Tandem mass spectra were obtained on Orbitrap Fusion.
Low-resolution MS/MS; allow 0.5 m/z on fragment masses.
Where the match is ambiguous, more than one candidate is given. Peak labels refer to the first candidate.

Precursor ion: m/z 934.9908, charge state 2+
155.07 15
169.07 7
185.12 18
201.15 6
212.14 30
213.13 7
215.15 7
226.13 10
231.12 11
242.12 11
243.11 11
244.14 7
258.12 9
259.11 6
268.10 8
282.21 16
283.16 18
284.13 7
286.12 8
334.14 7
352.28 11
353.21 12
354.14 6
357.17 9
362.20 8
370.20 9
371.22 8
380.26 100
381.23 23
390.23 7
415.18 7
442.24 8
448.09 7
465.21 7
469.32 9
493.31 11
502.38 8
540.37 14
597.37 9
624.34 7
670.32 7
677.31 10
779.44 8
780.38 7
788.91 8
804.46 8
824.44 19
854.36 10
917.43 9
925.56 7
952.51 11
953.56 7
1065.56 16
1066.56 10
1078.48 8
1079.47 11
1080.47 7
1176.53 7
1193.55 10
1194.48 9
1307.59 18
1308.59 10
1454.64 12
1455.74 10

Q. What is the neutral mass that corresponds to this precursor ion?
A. M = (m/z − 1.00728) × 2 = 1867.967 Da.

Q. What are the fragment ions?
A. 155.07 -> y1; 185.12 -> b2; 242.12 -> y2; 258.12 -> a3; 268.10 -> b3-H2O; 286.12 -> b3; 353.21 -> y3-NH3; 370.20 -> y3; 415.18 -> b4; 469.32 -> y4; 540.37 -> y5; 597.37 -> y10++; 677.31 -> y6; 804.46 -> b7; 824.44 -> y7; 917.43 -> b8; 952.51 -> y8; 953.56 -> y8 iso1; 1065.56 -> y9; 1066.56 -> y9 iso1; 1176.53 -> y10-NH3; 1193.55 -> y10; 1194.48 -> y10 iso1; 1307.59 -> y11; 1308.59 -> y11 iso1; 1454.64 -> y12; 1455.74 -> y12 iso1

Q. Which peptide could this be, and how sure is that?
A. IATEFNQLQFHAVQSK[Label:13C(6)15N(2)]
Chance of being right: 99%

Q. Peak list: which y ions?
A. y1, y2, y3, y4, y5, y6, y7, y8, y9, y10, y11 and y12.